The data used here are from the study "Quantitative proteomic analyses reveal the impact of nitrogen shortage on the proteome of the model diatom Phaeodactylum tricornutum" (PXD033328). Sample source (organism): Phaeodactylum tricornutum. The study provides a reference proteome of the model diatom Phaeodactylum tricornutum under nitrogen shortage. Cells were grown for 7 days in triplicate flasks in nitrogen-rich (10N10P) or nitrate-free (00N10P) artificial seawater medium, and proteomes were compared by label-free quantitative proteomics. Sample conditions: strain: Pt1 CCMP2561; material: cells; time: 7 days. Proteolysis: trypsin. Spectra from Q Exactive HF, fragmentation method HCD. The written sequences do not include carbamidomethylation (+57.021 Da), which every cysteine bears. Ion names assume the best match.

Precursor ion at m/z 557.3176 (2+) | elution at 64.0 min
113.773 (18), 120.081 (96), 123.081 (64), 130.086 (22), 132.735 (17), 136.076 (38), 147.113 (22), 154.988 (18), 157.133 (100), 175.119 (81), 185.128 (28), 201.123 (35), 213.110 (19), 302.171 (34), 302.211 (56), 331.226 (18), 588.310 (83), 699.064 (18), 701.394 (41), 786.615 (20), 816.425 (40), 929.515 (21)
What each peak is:
m/z 157.133: a2+
m/z 588.310: y5+
m/z 175.119: y1+
m/z 701.394: y6+
m/z 816.425: y7+
m/z 185.128: b2+
Proposed peptides: {"ALIDLGIQDR": 0.99}
Modifications: none
Calculated mass: 1112.6190 Da
Precursor mass error: +1.5 ppm
Matched intensity: 42%
Bonds covered: 5 of 9
Source protein: SAM-dependent MTase RsmB/NOP-type domain-containing protein (PHATRDRAFT_48154, B7G664)
Residues: 694-703
Residues whose order the peaks leave open: A1-L2, G6-D9